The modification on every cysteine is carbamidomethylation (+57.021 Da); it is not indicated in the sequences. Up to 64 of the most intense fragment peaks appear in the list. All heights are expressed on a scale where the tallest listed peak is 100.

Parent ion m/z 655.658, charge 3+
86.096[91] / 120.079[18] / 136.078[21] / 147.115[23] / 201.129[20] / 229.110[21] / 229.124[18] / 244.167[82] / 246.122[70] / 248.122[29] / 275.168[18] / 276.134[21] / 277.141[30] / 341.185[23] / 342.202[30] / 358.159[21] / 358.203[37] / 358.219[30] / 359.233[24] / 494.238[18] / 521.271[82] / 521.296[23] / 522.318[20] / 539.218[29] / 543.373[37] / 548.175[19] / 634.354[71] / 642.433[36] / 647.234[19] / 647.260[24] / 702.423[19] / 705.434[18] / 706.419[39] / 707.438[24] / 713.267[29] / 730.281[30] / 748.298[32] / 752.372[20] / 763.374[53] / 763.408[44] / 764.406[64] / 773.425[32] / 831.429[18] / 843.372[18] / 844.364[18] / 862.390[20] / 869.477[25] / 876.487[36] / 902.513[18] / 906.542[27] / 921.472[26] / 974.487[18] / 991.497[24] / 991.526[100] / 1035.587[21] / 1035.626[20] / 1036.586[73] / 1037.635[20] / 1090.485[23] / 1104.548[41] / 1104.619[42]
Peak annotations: L/I immonium = 86.10 | Y immonium = 136.08 | y1 = 147.12 | y2 = 244.17 | y3-NH3 = 341.19 | internal LLD = 342.20 | internal DLE = 358.16 | y3 = 358.20 | y4 = 521.27 | b5 = 548.18 | y5 = 634.35 | b6 = 647.23 | b7-H2O = 730.28 | b7 = 748.30 | y6 = 763.41 | y14-NH3²⁺ = 831.43 | b8-H2O = 843.37 | b8-NH3 = 844.36 | y7 = 876.49 | y8-NH3 = 974.49 | y8 = 991.50
Best candidate: NGDTCVTLLDLELYNPK (0.99)
Elemental formula: C85H137N21O30S; Monoisotopic mass: 1963.9561 Da; Cleavages seen: 11 of 16; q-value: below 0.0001; From protein: Prolow-density lipoprotein receptor-related protein 1 (LRP1, Q07954); Residues: 310-326; Species: Homo sapiens; Observed mass: 1963.952 Da; Order not fixed by the main ion series: N1-C5

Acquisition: Sample species: Homo sapiens. Digestion: trypsin. Run on TripleTOF 5600.